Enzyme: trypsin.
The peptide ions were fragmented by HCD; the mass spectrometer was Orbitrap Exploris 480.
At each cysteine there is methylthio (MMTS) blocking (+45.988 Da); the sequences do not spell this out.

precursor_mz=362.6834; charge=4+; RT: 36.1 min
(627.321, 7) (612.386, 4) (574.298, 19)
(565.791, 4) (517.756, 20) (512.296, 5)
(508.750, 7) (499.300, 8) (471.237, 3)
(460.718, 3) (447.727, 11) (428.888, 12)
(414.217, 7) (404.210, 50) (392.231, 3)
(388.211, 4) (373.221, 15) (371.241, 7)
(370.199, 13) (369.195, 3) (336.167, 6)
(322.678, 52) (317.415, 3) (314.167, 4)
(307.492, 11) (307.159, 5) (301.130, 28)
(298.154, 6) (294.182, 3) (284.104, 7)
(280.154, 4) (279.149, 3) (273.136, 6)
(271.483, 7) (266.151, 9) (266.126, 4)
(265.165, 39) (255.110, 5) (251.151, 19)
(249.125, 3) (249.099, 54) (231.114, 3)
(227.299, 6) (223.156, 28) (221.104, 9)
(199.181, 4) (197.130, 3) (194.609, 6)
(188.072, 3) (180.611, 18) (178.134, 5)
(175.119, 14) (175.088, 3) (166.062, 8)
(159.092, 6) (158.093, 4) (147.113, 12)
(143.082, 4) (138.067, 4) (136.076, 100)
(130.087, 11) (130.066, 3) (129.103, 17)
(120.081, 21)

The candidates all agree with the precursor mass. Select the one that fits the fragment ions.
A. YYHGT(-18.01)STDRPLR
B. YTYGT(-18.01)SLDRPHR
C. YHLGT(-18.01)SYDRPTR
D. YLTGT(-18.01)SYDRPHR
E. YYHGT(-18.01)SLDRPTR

C, YHLGT(-18.01)SYDRPTR.

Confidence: 85%
Peaks accounted for: 136.08: imm. Y, 158.09: y1-NH3, 175.12: y1, 223.16: int HL-CO, 251.15: int HL, 265.17: y4++, 273.14: a2, 301.13: b2, 314.17: y5-NH3++, 322.68: y5++, 373.22: y3, 404.21: y6++, 414.22: b3, 428.89: y11+++, 447.73: y7++, 471.24: b4, 508.75: y9-H2O++, 512.30: y4-NH3, 517.76: y9++, 574.30: y10++, 627.32: y5-NH3